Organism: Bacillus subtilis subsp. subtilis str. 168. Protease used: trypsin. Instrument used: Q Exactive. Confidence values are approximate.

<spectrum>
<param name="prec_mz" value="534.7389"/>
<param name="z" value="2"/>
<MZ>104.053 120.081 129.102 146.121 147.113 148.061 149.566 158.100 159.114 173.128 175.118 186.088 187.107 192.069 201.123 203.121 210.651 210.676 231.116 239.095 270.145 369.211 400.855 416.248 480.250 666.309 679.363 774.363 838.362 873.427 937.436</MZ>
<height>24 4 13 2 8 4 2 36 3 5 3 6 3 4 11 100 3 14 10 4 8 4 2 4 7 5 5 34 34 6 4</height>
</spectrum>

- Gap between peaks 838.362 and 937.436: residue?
  That is a gap of 99.074, so it matches valine (V) (residue mass 99.068).

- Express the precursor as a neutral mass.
  The calculation (m/z − 1.00728) × 2 returns 1067.463 Da.

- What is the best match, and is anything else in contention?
  MVGDADSM[Oxidation]VK
Assignment confidence: confident

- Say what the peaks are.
  104.05 immonium M; 129.10 y1-H2O+; 147.11 y1+; 203.12 a2+; 231.12 b2+; 416.25 y4-CH4SO+; 480.25 y4+; 666.31 y6+; 774.36 y8-CH4SO+; 838.36 y8+; 873.43 y9-CH4SO+; 937.44 y9+

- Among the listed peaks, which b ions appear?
  b2.

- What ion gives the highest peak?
  The peak at m/z 203.121 is assigned to a2+, which represents the first 2 residues (MV), charge 1+, minus CO.